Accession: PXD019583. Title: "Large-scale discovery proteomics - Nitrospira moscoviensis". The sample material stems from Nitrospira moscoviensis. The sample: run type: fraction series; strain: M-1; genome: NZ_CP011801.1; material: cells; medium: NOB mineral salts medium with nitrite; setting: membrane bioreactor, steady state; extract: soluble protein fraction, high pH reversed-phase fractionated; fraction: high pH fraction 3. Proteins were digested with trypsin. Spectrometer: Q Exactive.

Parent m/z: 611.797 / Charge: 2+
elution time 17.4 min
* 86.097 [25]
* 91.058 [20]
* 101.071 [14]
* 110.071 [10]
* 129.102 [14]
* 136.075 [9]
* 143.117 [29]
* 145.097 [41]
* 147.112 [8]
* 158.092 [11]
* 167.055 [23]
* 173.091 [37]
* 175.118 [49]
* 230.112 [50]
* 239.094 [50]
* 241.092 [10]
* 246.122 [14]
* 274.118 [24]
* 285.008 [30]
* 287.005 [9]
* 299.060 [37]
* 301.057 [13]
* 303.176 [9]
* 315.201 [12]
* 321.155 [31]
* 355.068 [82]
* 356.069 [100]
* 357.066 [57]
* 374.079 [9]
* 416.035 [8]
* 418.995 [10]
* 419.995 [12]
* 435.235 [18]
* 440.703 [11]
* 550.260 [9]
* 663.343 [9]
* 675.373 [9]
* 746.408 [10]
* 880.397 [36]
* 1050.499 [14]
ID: TAGIGC[Carbamidomethyl]IDC[Carbamidomethyl]KK
Posterior probability: 0.99
Monoisotopic mass: 1221.5846 Da
Explained intensity: 28%
Bonds covered: 7 of 10
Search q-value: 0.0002
Taxon: Nitrospira moscoviensis
Measured neutral mass: 1221.579 Da
Order not shown by the fragments: T1-A2, G5-C6, C9-K10
Marked peaks: 147.112 (y1); 435.235 (y3); 550.260 (y4); 663.343 (y5); 880.397 (y7); 440.703 (y7²⁺); 1050.499 (y9); 173.091 (b2); 230.112 (b3); 129.102 (y1-H2O); 145.097 (a2); 86.097 (immonium L/I)